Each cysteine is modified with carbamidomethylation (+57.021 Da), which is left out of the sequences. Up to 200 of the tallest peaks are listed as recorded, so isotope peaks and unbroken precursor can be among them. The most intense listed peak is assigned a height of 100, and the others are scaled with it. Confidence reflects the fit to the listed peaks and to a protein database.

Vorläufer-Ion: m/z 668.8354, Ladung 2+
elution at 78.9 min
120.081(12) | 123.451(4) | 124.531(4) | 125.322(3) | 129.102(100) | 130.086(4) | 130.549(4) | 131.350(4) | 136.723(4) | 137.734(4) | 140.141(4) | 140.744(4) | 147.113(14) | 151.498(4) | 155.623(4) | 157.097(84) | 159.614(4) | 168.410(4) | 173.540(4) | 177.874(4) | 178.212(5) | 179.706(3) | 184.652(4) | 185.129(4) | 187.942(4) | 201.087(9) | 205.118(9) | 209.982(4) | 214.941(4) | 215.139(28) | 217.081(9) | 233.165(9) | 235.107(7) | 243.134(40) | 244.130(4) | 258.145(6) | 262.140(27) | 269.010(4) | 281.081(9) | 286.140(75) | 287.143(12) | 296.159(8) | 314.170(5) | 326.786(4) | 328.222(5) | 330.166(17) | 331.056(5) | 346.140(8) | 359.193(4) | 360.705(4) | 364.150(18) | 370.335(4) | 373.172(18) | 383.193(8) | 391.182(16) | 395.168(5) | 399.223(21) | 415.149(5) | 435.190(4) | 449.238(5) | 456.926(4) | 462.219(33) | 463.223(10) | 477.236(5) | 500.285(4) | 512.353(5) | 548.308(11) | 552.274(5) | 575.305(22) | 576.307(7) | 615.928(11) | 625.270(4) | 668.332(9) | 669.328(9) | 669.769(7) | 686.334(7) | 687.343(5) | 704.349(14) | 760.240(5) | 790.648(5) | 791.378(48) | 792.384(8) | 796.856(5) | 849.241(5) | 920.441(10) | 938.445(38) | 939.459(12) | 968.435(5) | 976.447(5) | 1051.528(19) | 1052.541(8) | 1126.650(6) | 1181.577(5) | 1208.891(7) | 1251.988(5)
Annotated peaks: 147.113 is y1 +K, 262.140 is y2 +D, 391.182 is y3 +E, 462.219 is y4 +A, 575.305 is y5 +L, 704.349 is y6 +E, 791.378 is y7 +S, 938.445 is y8 +F, 1051.528 is y9 +L, 157.097 is b1 +(+43.01)-L, 286.140 is b2 +E, 399.223 is b3 +L, 130.086 is y1-NH3, 244.130 is y2-H2O, 373.172 is y3-H2O, 686.334 is y6-H2O, 920.441 is y8-H2O, 129.102 is a1, 258.145 is a2, 185.129 is internal LA, 201.087 is internal AE, 215.139 is internal EL-CO, 217.081 is internal SE, 235.107 is internal FS, 243.134 is internal EL, 296.159 is internal ELA-H2O, 314.170 is internal ELA, 330.166 is internal SEL, 346.140 is internal FSE-H2O, 364.150 is internal FSE, 477.236 is internal ELFS, 120.081 is immonium F, 287.143 is b2 isotope, 463.223 is y4 isotope, 576.307 is y5 isotope, 687.343 is y6-H2O isotope, 792.384 is y7 isotope
Interpretation: (+43.01)-LELFSELAEDK (confidence 99%)
PTMs: carbamylation on the N-terminus | Chemical formula: C59H93N13O22 | Precursor error: +0.3 ppm | Order not shown by the fragments: none

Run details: Organism: Homo sapiens. Sample details: clinical group: histologically normal; time: adult; material: monocytes; extract: basic reversed-phase peptide fractionation; method: basic reversed-phase fractionation, LTQ Orbitrap Elite; fraction: 11. Precursors were fragmented using HCD.